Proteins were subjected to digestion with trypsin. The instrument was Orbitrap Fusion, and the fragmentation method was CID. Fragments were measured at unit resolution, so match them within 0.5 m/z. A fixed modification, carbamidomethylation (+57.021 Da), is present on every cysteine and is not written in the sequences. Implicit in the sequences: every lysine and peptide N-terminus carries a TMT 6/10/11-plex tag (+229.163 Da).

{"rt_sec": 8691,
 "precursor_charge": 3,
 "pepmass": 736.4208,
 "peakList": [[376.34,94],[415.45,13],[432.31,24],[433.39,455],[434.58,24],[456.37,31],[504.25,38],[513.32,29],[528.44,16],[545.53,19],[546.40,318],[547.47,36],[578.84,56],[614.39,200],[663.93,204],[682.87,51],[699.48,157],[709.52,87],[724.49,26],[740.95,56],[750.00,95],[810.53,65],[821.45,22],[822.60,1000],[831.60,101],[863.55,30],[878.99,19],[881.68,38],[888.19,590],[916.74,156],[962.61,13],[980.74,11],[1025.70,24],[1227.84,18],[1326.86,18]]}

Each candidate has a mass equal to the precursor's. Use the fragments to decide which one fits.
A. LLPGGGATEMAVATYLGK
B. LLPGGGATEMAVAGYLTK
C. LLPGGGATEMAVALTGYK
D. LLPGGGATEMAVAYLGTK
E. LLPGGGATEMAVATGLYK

The answer is A. Ion types: b and y; matched: 12 for A, 9 for B, 9 for C, 9 for D and 10 for E.

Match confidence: 99%
Peak identities:
376.34: y1
433.39: y2
434.58: y2 13C
456.37: b2
513.32: b9^2
528.44: y3-18
546.40: y3
547.47: y3 13C
578.84: b10^2
614.39: b11^2
663.93: b12^2
699.48: b13^2
709.52: y4
724.49: b6
740.95: b14-18^2
750.00: b14^2
810.53: y5
822.60: b15-18^2
831.60: b15^2
863.55: y6-18
881.68: y6
888.19: b16^2
916.74: b17^2
980.74: y7
1025.70: b9
1326.86: b12